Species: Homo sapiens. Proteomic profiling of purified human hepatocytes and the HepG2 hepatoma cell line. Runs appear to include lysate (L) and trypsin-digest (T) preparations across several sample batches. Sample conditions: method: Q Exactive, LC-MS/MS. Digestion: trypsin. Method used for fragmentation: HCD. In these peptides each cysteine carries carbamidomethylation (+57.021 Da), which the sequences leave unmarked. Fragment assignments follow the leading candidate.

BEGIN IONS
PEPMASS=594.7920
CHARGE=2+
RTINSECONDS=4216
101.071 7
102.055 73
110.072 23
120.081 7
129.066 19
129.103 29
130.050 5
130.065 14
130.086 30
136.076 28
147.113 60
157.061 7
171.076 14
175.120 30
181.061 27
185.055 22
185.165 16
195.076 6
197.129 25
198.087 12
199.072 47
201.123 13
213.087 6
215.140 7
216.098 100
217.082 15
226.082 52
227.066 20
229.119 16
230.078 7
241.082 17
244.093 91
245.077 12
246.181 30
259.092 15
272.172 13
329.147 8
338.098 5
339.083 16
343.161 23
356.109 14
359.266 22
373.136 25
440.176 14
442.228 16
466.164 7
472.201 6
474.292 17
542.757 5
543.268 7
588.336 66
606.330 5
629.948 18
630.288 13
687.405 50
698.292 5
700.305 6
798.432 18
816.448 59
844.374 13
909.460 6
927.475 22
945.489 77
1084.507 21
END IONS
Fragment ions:
- 147.113: y1 +K
- 246.181: y2 +V
- 359.266: y3 +L
- 474.292: y4 +N[+0.9840]
- 588.336: y5 +N
- 687.405: y6 +V
- 816.448: y7 +E
- 945.489: y8 +E
- 244.093: b2 +NE
- 373.136: b3 +E
- 129.103: y1-H2O
- 130.086: y1-NH3
- 798.432: y7-H2O
- 927.475: y8-H2O
- 226.082: b2-H2O
- 227.066: b2-NH3
- 356.109: b3-NH3
- 216.098: a2
- 201.123: internal EV-CO
- 229.119: internal EV
- 230.078: internal NN[+0.9840]
- 241.082: internal EE-H2O
- 259.092: internal EE
- 329.147: internal VNN[+0.9840]
- 343.161: internal EVN
- 442.228: internal VNN[+0.9840]L
- 472.201: internal EEVN
- 102.055: Imm-E
Candidates:
1. NEEEVNN[+0.9840]LVK (very likely, 95%)
PTMs: deamidation on N7
Chemical formula: C49H81N13O21
Monoisotopic mass: 1187.5670 Da
Backbone bonds with an ion: 8 of 9
Organism: Homo sapiens
Residues the ladder does not order: N1-E2